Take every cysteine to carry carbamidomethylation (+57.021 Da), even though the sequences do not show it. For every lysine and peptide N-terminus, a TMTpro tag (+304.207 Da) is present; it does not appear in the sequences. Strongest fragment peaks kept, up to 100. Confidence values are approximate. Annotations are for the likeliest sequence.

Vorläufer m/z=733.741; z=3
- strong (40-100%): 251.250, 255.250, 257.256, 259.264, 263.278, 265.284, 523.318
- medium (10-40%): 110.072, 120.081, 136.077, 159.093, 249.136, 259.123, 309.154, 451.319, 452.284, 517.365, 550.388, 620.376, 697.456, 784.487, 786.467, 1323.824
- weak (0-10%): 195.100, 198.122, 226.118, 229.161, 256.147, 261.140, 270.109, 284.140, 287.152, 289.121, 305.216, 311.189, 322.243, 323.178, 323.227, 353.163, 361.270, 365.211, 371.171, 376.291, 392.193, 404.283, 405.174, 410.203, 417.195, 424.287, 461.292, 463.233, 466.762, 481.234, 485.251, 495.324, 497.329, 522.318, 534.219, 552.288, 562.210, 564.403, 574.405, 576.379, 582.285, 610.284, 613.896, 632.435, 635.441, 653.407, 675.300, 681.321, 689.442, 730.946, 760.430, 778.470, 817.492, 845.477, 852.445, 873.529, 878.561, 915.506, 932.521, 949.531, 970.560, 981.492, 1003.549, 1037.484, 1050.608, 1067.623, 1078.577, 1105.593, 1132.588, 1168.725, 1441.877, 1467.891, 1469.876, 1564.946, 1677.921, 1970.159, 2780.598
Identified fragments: 451.32 is y1; 550.39 is y2; 697.46 is y3; 784.49 is y4; 970.56 is y5; 1067.62 is y6; 452.28 is b1; 523.32 is b2; 620.38 is b3; 845.48 is b5; 932.52 is b6; 1003.55 is b7; 1132.59 is b8; 1050.61 is y6-NH3; 915.51 is b6-NH3; 424.29 is a1; 495.32 is a2; 817.49 is a5; 353.16 is internal PWS-H2O; 371.17 is internal PWS; 410.20 is internal PPQS; 610.28 is internal PPQSAE; 120.08 is immonium F; 159.09 is immonium W; 305.22 is intact tag
Hits:
#1 FAPPQSAEPWSFVK	firm
PTMs: only the fixed ones; Molecular formula: C93[13C]14H157N19[15N]4O26; Calculated monoisotopic mass: 2198.2021 Da; Matched intensity: 26%; Bonds covered: 12 of 13; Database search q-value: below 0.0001; Precursor neutral mass: 2198.201 Da; Order taken from the database: P4-Q5

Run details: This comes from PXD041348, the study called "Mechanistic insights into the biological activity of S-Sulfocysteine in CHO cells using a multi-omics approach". Sampled organism(s): Cricetulus griseus. Sample conditions: run type: fraction series; strain: CHO-K1 GS; material: cells; extract: tryptic peptides, high pH reversed-phase fraction; fraction: fraction 4. Proteins were subjected to digestion with trypsin. The instrument used was timsTOF Pro.